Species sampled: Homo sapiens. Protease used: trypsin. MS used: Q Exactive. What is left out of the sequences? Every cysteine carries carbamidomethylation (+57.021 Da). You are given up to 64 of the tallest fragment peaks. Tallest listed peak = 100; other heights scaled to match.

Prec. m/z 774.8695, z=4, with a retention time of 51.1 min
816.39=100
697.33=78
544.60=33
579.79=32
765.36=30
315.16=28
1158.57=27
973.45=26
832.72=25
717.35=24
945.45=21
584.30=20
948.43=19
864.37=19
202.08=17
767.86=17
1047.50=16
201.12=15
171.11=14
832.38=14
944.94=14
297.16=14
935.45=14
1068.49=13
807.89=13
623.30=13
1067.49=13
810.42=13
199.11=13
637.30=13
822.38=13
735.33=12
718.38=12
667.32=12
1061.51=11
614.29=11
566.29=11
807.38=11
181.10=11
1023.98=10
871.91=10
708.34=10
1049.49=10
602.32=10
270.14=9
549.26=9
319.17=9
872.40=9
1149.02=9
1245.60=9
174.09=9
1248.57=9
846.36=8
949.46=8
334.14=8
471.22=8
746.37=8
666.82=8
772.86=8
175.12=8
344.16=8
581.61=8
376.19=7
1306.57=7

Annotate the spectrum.
ion	m/z
y1 +R	175.12
y3 +SG	319.17
y4 +G	376.19
y7 +PSH	697.33
y8 +L	810.42
y11 +GGH	1061.51
y12 +P	1158.57
y12(2+)	579.79
y13 +S	1245.60
y13(2+)	623.30
y14(2+) +S	666.82
y15(2+) +T	717.35
y16(2+) +T	767.86
y17(2+) +P	816.39
y17(3+)	544.60
y20(2+) +GAE	944.94
y21(2+) +G	973.45
y22(2+) +T	1023.98
y23(2+) +S	1067.49
y24(2+) +Y	1149.02
y26(3+) +PT	832.38
b2 +NS	202.08
b3 +L	315.16
b6 +SSL	602.32
y15-H2O(2+)	708.34
y17-H2O(2+)	807.38
y17-NH3(2+)	807.89
y18-H2O(2+)	871.91
y18-NH3(2+)	872.40
b3-H2O	297.16
b5-H2O	471.22
b6-H2O	584.30
b9-H2O	945.45
b13-NH3	1248.57
a2	174.09
PT-CO internal	171.11
PT-H2O internal	181.10
PT internal	199.11
SL internal	201.12
y14(2+) iso1	667.32
y26(3+) iso1	832.72

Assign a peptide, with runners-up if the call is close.
NSLSSLPTYSTGGAEPTTSSPGGHLPSHGSGR
How sure: confident, 99%
Other possibilities: -

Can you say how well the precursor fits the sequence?
Computed m/z 774.8709, giving -1.8 ppm error.

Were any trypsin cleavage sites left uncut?
No site was missed.